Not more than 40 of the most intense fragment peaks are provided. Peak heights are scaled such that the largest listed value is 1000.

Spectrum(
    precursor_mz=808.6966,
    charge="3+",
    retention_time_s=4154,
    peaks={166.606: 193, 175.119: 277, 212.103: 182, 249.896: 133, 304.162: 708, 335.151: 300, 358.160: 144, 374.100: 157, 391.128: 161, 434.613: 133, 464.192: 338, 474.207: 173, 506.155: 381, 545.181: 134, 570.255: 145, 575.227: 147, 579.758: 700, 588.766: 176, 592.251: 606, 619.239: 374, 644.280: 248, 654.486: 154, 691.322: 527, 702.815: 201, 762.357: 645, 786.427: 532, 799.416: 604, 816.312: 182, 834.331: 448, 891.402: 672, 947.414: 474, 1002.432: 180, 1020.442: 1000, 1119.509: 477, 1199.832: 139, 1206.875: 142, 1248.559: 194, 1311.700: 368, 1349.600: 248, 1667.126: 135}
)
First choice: (+43.01)-MESDLTQLQSEVEEAVQEC(+57.02)R, 99%
Chemical formula: C96H158N28O41S2
Mass error: +4.1 ppm
Share of listed intensity explained: 49%
Bond coverage: 13 of 19
Protein match: Myosin-6 (MYH6, P13533)
Protein positions: 1732-1751
Species: Homo sapiens
Measured neutral mass: 2423.068 Da
Order taken from the database: M1-S3, T6-S10
Matched peaks: 175.12 [y1+]; 335.15 [y2+]; 358.16 [internal EVE]; 391.13 [b3+]; 464.19 [y3+]; 506.16 [b4+]; 575.23 [y4-NH3+]; 592.25 [y4+]; 619.24 [b5+]; 691.32 [y5+]; 762.36 [y6+]; 891.40 [y7+]; 1002.43 [y8-H2O+]; 1020.44 [y8+]; 1119.51 [y9+]; 1248.56 [y10+]

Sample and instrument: organism=Homo sapiens. Conditions of this sample: clinical group: histologically normal; time: adult; material: esophagus; extract: basic reversed-phase peptide fractionation; method: basic reversed-phase fractionation, LTQ Orbitrap Velos; fraction: 17. The digestion used trypsin. Method used for fragmentation: HCD.